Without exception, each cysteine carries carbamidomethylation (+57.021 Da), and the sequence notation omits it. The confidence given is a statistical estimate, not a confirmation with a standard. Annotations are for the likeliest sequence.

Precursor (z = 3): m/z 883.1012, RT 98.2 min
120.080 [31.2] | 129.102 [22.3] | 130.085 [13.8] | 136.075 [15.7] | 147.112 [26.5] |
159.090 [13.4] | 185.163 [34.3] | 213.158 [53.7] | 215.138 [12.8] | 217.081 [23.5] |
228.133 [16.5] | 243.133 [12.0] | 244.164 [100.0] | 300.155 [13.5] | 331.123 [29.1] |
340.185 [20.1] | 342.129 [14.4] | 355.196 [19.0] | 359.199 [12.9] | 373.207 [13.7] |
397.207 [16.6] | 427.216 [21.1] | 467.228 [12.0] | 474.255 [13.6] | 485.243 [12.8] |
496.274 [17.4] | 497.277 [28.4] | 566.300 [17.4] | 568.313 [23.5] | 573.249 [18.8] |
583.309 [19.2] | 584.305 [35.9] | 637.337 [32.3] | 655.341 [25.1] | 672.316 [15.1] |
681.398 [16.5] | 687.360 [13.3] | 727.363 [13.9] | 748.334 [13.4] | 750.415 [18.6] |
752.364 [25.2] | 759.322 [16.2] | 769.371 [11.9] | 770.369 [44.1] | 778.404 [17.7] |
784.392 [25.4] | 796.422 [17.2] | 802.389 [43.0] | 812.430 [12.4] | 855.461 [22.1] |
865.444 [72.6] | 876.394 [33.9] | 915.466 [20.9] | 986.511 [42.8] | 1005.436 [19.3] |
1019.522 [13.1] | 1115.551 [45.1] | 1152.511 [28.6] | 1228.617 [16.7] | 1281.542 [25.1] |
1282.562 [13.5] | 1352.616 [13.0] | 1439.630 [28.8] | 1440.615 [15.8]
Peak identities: 147.112 y1 +K | 244.164 y2 +P | 373.207 y3 +E | 474.255 y4 +T | 687.360 y6 +NV | 802.389 y7 +D | 915.466 y8 +L | 986.511 y9 +A | 1115.551 y10 +E | 217.081 b2 +SE | 331.123 b3 +N | 573.249 b5 +LE | 759.322 b6 +W | 129.102 y1-H2O | 130.085 y1-NH3 | 355.196 y3-H2O | 485.243 y9-NH3²⁺ | 300.155 int ALD | 427.216 int VTEP | 136.075 imm. Y | 159.090 imm. W
Rank 1: SENLEWYEGPTLLEALDNVTEPK
Posterior probability: 99%
Mods: none | Elemental formula: C118H179N27O42 | Calculated monoisotopic mass: 2646.2701 Da | Mass error: +4.4 ppm | Matched intensity: 36% | Bonds covered: 13 of 22 | Order not fixed by the main ion series: S1-E2, L4-E5, Y7-L13, N18-V19

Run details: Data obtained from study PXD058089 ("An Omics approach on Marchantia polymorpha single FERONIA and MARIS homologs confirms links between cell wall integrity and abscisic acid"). The sample is from Marchantia polymorpha. Enzyme: trypsin. Recorded with HCD fragmentation (instrument: Q Exactive Plus).